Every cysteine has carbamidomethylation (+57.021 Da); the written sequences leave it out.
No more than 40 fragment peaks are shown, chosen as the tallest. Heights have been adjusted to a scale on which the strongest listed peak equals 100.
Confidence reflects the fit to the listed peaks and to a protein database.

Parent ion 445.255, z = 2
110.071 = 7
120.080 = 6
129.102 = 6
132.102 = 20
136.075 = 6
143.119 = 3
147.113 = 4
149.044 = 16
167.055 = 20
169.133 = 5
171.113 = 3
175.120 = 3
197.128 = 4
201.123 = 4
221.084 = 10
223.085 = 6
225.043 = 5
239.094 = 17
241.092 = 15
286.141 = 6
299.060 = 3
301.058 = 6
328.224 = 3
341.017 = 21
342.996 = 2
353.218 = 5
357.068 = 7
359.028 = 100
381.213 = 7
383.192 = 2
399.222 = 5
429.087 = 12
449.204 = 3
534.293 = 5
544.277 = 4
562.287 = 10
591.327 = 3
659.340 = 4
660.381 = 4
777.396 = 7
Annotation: y1 +L (132.102) | y3 +PV (328.224) | b3 +EGV (286.141) | b4 +I (399.222) | b5 +Y (562.287) | b6 +P (659.340) | b4-H2O (381.213) | b5-H2O (544.277) | a5 (534.293) | Y immonium (136.075)
Candidate peptides:
#1 EGVIYPVL (99%)
Modified residues: none
Elemental formula: C43H68N8O12
Share of listed intensity explained: 18%
Bonds covered: 5 of 7
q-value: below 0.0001
Taxon: Bacteroides intestinalis
Measured neutral mass: 888.495 Da

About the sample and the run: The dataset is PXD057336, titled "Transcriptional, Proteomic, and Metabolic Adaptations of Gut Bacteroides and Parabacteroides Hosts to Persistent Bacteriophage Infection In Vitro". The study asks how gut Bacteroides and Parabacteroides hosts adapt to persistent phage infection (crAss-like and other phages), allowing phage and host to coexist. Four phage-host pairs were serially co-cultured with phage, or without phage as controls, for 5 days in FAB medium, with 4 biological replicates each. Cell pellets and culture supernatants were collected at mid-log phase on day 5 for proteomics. Proteins were proteolysed with trypsin. Acquisition details: instrument Orbitrap Exploris 480, fragmentation HCD.